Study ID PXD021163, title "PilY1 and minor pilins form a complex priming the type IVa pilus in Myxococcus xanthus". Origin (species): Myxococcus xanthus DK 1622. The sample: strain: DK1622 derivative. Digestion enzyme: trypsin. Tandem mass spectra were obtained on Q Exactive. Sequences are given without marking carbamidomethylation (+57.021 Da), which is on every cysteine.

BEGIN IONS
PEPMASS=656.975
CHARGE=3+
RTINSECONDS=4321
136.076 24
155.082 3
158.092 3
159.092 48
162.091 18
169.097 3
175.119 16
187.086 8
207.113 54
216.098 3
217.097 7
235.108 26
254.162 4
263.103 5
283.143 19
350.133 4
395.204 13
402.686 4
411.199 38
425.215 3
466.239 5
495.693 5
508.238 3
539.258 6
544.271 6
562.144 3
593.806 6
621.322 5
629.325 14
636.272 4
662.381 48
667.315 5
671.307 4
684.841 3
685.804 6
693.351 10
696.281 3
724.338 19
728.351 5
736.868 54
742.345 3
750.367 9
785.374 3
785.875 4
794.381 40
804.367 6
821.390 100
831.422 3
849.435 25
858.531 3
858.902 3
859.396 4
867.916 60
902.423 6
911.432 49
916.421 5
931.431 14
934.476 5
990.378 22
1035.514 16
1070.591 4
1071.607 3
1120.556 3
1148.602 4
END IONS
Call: FSFDSQAVRPYFEYGR
Posterior probability: 0.90
Not ruled out: -
PTMs: none | Intensity explained: 48% | Source protein: Peptidase, M3 (Thimet oligopeptidase) family (MXAN_7104, Q1CWK6) | Position in protein: 323-338 | Precursor neutral mass: 1967.903 Da | Order not shown by the fragments: P10-E13, Y14-G15
Identified fragments: 136.076 [immonium Y], 158.092 [y1-NH3], 175.119 [y1], 207.113 [a2], 216.098 [internal SQ], 217.097 [b2-H2O], 235.108 [b2], 254.162 [internal RP], 263.103 [internal FD], 350.133 [internal SFD], 395.204 [y3], 544.271 [y8++], 593.806 [y9++], 629.325 [y10++], 684.841 [y11-NH3++], 693.351 [y11++], 728.351 [y12-NH3++], 736.868 [y12++], 785.374 [y13-H2O++], 785.875 [y13-NH3++], 794.381 [y13++], 859.396 [y14-NH3++], 867.916 [y14++], 902.423 [y15-H2O++], 911.432 [y15++], 931.431 [y7]
Further peaks fit a co-eluting peptide: KTYDIEVWLPGQNSYR (3+), giving 425.215 [y3], 508.238 [b4], 539.258 [y4], 621.322 [b5], 667.315 [y5], 724.338 [y6], 750.367 [b6], 821.390 [y7], 849.435 [b7], 934.476 [y8], 1035.514 [b8], 1120.556 [y9], 1148.602 [b9]